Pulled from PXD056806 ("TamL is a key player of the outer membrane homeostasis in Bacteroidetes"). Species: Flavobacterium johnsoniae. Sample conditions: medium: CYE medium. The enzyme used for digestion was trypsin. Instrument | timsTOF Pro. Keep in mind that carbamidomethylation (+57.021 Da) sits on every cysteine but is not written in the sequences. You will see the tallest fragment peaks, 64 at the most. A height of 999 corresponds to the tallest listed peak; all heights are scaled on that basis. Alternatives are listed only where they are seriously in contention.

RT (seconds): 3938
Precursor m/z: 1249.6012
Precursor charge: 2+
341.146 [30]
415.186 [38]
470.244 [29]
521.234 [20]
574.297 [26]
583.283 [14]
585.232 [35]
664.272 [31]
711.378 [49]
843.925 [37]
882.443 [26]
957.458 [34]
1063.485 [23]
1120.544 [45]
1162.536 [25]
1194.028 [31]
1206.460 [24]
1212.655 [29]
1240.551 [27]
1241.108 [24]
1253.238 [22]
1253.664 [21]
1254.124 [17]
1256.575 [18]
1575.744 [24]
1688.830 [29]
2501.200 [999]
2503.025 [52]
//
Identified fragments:
y7+: 882.44
y19++: 1120.54
b6+: 583.28
b7+ +K: 711.38
b21++: 1162.54
prec-NH3++: 1241.11
Top hit: SGNPNLKPETSYQAEIGNEFFR
Confidence: possible, 60%